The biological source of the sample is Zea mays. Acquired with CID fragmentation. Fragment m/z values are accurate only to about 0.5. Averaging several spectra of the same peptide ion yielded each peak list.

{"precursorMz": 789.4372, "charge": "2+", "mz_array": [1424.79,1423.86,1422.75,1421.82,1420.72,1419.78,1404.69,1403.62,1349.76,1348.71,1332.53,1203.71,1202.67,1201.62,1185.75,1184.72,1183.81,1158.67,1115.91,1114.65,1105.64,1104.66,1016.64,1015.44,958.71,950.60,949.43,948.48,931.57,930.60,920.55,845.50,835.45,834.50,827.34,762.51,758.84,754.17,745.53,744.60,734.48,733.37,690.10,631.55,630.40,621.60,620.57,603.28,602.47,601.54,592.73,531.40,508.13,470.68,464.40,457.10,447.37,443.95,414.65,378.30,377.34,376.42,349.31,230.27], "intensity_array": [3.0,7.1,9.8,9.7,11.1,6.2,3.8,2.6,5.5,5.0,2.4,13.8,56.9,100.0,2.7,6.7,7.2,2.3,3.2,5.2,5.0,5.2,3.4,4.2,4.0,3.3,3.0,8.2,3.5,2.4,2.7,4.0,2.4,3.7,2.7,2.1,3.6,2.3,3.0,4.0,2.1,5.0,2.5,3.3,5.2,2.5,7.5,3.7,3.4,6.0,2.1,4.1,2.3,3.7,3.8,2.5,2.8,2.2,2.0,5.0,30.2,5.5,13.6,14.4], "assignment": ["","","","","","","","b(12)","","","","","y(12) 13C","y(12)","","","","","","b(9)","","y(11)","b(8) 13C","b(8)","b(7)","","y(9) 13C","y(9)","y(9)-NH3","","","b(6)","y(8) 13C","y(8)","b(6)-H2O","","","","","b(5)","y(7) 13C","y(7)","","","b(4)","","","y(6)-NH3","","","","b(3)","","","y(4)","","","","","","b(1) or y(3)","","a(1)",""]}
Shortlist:
1. (+229.16)-FPGVNTLGVSMAR 99%
PTMs: a TMT 6/10/11-plex tag on the N-terminus; Formula: C67[13C]4H117N18[15N]O19S; Matched intensity: 59%